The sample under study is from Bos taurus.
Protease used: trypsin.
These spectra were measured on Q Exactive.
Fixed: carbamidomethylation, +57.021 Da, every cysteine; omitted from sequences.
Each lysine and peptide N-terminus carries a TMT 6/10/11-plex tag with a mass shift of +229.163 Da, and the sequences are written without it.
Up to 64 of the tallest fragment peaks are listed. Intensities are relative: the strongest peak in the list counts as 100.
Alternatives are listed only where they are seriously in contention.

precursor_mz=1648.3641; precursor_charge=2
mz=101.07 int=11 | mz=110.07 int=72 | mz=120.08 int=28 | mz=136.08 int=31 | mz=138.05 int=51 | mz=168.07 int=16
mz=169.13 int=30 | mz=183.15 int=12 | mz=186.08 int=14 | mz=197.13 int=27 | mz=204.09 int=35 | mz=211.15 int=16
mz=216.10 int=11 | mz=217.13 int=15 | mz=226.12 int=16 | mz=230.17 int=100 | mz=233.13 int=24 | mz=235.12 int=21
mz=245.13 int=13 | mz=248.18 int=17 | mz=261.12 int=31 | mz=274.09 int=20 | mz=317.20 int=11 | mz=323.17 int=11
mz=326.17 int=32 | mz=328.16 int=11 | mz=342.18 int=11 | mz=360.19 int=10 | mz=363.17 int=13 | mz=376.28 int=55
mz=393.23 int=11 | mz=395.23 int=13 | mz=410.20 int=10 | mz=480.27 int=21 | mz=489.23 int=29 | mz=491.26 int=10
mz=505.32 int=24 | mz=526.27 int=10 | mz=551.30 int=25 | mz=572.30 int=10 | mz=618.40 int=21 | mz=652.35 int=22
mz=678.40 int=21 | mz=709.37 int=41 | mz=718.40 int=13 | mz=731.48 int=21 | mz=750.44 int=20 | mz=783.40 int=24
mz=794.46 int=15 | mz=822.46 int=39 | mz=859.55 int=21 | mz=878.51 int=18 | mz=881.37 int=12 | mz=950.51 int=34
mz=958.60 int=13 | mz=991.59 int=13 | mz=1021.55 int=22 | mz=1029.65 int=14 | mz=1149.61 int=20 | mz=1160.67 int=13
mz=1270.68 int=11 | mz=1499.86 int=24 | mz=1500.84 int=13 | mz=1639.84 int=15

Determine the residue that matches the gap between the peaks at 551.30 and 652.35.
The spacing of 101.05 matches threonine (T), whose residue mass is 101.05.

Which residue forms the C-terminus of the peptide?
Lysine, symbol K.

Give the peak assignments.
mz,ion
101.07,Q immonium
136.08,Y immonium
216.10,int. GGT
230.17,whole tag
317.20,b1
376.28,y1
480.27,b2
505.32,y2
551.30,b3
618.40,y3
652.35,b4
709.37,b5
731.48,y4
794.46,a6
822.46,b6
859.55,y5
950.51,b7
958.60,y6
1021.55,b8
1029.65,y7
1149.61,b9

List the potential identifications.
SYATGIQAQGGTNINDAMLMAVQLLEK 90%